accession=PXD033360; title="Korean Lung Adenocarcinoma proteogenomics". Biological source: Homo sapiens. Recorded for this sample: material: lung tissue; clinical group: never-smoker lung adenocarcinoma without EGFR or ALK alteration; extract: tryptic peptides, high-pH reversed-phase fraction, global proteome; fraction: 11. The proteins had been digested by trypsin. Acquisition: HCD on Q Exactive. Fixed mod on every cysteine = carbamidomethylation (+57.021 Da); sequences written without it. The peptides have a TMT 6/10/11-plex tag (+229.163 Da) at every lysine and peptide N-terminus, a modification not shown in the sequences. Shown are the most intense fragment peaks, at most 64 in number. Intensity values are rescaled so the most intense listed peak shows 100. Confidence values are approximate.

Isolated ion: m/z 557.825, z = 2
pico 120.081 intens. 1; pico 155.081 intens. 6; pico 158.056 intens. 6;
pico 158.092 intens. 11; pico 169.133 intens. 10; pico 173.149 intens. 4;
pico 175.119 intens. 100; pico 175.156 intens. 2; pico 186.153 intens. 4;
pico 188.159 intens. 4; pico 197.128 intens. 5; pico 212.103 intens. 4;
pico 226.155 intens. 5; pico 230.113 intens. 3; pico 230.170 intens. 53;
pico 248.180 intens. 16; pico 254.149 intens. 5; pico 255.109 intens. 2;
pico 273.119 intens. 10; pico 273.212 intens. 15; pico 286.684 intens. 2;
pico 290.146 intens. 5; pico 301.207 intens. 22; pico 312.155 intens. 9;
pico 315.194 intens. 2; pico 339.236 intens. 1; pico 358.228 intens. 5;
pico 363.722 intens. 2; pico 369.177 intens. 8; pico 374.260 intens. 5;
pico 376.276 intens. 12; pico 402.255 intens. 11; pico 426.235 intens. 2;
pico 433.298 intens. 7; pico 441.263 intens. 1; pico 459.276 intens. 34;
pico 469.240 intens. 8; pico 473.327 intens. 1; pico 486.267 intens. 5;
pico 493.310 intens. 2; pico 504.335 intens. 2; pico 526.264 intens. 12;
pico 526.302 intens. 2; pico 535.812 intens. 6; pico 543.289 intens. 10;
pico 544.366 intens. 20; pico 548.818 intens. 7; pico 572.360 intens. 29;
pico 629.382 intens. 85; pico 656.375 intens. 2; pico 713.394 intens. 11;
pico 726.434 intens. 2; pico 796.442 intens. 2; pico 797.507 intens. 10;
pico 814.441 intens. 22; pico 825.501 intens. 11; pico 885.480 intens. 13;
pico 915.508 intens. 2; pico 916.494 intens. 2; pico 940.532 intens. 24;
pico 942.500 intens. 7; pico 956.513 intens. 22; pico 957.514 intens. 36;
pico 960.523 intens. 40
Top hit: ATGLGPVDR
Reliability: almost certain
Modifications: only the fixed ones | Source protein: Phosphoribosylformylglycinamidine synthase (PFAS, O15067) | Species: Homo sapiens | Stretches of unproven order: none
Annotation:
155.081,internal-GP
158.092,y1-NH3
169.133,internal-PV-CO
175.119,y1
197.128,internal-PV
230.170,whole tag
254.149,internal-GPV
273.119,y2-NH3
273.212,a1
290.146,y2
301.207,b1
312.155,internal-PVD
369.177,internal-GPVD
374.260,a2
402.255,b2
441.263,b3-H2O
459.276,b3
469.240,y4-NH3
486.267,y4
526.264,y5-NH3
543.289,y5
544.366,a4
548.818,prec-H2O²⁺
572.360,b4
629.382,b5
656.375,y6
713.394,y7
726.434,b6
797.507,a7
814.441,y8
825.501,b7
940.532,b8